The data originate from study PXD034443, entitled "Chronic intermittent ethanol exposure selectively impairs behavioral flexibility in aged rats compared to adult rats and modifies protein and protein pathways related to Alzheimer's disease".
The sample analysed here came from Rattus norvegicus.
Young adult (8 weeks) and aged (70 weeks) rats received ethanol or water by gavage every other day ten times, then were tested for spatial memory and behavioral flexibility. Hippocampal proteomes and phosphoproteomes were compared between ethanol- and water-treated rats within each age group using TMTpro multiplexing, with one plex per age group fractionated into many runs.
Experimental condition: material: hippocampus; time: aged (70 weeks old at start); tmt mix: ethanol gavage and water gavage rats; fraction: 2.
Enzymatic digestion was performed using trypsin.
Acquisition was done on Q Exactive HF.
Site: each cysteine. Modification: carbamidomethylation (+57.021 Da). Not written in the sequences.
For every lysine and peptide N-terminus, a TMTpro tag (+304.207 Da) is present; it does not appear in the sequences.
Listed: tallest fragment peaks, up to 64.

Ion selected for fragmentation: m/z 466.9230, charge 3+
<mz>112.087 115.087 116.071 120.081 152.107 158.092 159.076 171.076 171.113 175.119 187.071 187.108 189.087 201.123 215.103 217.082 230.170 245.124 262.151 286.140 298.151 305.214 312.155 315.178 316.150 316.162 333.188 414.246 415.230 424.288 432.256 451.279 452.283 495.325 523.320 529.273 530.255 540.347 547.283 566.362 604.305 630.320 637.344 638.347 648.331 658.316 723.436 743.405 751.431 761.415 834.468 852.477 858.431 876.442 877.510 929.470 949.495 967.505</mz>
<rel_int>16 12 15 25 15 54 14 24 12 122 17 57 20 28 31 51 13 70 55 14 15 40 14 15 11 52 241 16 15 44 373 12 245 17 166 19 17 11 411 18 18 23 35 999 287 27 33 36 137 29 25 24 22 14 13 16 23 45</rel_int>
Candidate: FADLTDVASR
Confidence in the match: very high, 99%
Elemental formula: C55[13C]7H100N14[15N]2O20; Calculated monoisotopic mass: 1397.7475 Da; Precursor error: -0.3 ppm; Intensity explained: 94%; Bond coverage: 9 of 9; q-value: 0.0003; Source protein: Glial fibrillary acidic protein (Gfap, P47819); Position in protein: 259-268; Species: Rattus norvegicus; Residues whose order the peaks leave open: none
Assigned peaks:
m/z 638.347: b3
m/z 547.283: y5
m/z 432.256: y4
m/z 648.331: y6
m/z 452.283: b1
m/z 333.188: y3
m/z 523.320: b2
m/z 751.431: b4
m/z 175.119: y1
m/z 245.124: y2-NH3
m/z 187.108: int. DV-CO
m/z 262.151: y2
m/z 158.092: y1-NH3
m/z 316.162: y3-NH3
m/z 217.082: int. TD
m/z 967.505: b6
m/z 424.288: a1
m/z 305.214: intact tag
m/z 743.405: y7-H2O
m/z 723.436: a4
m/z 215.103: int. DV
m/z 761.415: y7
m/z 834.468: b5-H2O
m/z 120.081: imm(F)
m/z 852.477: b5
m/z 949.495: b6-H2O
m/z 630.320: y6-H2O
m/z 858.431: y8-H2O
m/z 189.087: int. TD-CO
m/z 529.273: y5-H2O
m/z 495.325: a2
m/z 530.255: y5-NH3
m/z 187.071: int. AD
m/z 414.246: y4-H2O
m/z 112.087: imm(R-NH3)
m/z 929.470: y9-H2O
m/z 315.178: y3-H2O
m/z 415.230: y4-NH3
m/z 286.140: int. DVA
m/z 876.442: y8
m/z 159.076: int. AS
m/z 171.113: int. VA
m/z 316.150: int. TDV